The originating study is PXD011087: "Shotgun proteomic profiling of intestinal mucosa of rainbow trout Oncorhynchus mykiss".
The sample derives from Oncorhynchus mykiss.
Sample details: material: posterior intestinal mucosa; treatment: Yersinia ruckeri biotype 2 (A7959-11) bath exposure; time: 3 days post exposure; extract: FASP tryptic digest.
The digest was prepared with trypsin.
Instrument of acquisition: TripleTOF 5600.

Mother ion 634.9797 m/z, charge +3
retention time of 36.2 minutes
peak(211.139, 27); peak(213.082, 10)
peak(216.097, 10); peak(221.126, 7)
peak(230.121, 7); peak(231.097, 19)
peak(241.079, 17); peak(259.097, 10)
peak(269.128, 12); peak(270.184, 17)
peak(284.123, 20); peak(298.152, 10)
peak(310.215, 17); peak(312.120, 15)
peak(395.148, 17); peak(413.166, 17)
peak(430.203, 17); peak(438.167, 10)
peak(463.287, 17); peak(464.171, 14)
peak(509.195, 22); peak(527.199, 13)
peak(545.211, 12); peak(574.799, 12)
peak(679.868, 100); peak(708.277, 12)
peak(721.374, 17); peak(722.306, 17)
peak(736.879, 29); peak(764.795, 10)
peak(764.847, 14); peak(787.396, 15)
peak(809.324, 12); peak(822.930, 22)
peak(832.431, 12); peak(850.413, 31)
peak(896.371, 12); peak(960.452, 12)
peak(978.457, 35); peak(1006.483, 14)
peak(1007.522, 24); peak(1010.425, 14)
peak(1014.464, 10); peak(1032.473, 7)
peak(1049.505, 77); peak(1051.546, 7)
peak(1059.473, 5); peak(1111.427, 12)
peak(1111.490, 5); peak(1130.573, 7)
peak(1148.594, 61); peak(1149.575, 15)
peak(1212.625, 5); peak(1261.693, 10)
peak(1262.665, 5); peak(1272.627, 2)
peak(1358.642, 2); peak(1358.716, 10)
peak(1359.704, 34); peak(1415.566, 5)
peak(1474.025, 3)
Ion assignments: y4 = 463.29 | y6 +EE = 721.37 | y7 +E = 850.41 | y8 +Q = 978.46 | y9 +A = 1049.51 | y10 +V = 1148.59 | y10++ = 574.80 | y12 +PL = 1358.72 | y12++ = 679.87 | y13++ +N = 736.88 | y14++ +T = 787.40 | y15++ +A = 822.93 | b2 +EE = 259.10 | b5 +ATN = 545.21 | y8-H2O = 960.45 | y9-NH3 = 1032.47 | y10-H2O = 1130.57 | b2-H2O = 241.08 | b3-H2O = 312.12 | b4-H2O = 413.17 | b5-H2O = 527.20 | a2 = 231.10 | internal TN = 216.10
Suggested sequence: EEATNPLVAQEEETSKK
How sure: 99%
Mods: none | Formula: C79H131N21O33 | Monoisotopic mass: 1901.9218 Da | Precursor error: -2.4 ppm | Share of listed intensity explained: 55% | Bond coverage: 10 of 16 | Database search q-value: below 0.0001 | Stretches of unproven order: P6-L7, T14-K17